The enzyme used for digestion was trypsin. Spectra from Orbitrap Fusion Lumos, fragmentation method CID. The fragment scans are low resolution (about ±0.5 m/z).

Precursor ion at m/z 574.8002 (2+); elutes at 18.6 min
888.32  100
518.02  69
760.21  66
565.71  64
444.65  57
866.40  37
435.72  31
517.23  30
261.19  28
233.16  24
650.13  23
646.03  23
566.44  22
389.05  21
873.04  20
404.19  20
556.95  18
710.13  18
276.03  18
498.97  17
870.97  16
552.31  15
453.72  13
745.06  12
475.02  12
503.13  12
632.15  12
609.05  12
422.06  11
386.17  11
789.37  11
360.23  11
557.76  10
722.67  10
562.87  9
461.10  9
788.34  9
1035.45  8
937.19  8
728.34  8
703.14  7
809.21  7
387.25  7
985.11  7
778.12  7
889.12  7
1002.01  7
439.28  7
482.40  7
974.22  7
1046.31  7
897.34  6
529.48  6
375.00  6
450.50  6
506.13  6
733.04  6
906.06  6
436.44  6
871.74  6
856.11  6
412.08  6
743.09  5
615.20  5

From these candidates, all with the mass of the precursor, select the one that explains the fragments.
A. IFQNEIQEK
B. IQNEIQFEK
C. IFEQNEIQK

A fits best.

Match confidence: 99%
Ions assigned: a2 233.16; b2 261.19; y2 276.03; b3 389.05; y3 404.19; y7-H2O²⁺ 435.72; y7²⁺ 444.65; b4 503.13; y4 517.23; y8²⁺ 518.02; p-H2O²⁺ 565.71; b5-NH3 615.20; b5 632.15; y5 646.03; b6-NH3 728.34; y6-NH3 743.09; b6 745.06; y6 760.21; y7 888.32; y8 1035.45